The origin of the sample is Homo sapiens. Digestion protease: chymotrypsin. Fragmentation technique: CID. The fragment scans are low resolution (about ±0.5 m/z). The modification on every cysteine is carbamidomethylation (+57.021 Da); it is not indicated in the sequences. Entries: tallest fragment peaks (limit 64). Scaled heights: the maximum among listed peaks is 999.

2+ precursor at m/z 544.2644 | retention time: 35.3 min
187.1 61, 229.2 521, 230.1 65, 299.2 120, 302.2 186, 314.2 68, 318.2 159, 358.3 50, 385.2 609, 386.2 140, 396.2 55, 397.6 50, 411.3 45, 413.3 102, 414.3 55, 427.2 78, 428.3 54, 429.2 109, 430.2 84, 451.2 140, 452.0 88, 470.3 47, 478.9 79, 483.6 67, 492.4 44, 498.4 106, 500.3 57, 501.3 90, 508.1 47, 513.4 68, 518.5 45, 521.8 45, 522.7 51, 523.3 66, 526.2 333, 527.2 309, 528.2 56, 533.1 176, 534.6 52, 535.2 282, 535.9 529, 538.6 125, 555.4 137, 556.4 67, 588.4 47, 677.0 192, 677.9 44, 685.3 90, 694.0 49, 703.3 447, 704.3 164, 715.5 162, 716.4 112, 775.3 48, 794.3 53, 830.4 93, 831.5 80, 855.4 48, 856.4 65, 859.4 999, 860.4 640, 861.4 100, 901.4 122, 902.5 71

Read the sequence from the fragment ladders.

Given a precursor m/z of 544.2644 and a charge of 2+, the neutral mass equals 1086.514 Da.

y ladder, starting at 19.018 for water plus a proton, read from the C-terminus:
y2 229.2: +210.2 = a gap that may be L/I + P (this step gives no order)
y3 385.2: +156.0 = R
y4 498.4: +113.2 = L/I
y5 555.4: +57.0 = G
y6 715.5: +160.1 = C(+57.02)
y7 830.4: +114.9 = D
y8 901.4: +71.0 = A
The last y ion falls 186.1 short of MH+, which corresponds to a gap that may be W, or A + D, or E + G, or S + V (this step gives no order)

b series read N-terminus first; origin at a proton (1.007):
b ion 187.1: +186.1 = a gap that may be W, or A + D, or E + G, or S + V (this step gives no order)
b ion 533.1: +346.0 = a gap that may be C(+57.02) + W (this step gives no order)
b ion 703.3: +170.2 = a gap that may be A + V, or G + L/I (this step gives no order)
b ion 859.4: +156.1 = R
Difference between MH+ less water and the last b ion: 210.1 = a gap that may be L/I + P (this step gives no order)

Partial sequence: {186.1}ADCGLR{210.2}. I and L are not distinguished.

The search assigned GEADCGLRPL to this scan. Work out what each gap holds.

GE accounts for the 186.1 gap (calc. 186.064).
PL accounts for the 210.2 gap (calc. 210.137).
The whole peptide comes to 1086.513 Da, against 1086.514 measured.

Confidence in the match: very high, 99%
Peak identities: 859.4 is b8 | 860.4 is b8 13C | 385.2 is y3 | 229.2 is y2 | 703.3 is b7 | 535.2 is precursor-H2O 2+ | 533.1 is b5 | 704.3 is b7 13C | 715.5 is y6 | 451.2 is y8 2+ | 386.2 is y3 13C | 555.4 is y5 | 901.4 is y8 | 498.4 is y4 | 830.4 is y7 | 685.3 is b7-H2O | 902.5 is y8 13C | 556.4 is y5 13C | 187.1 is b2 | 358.3 is y6 2+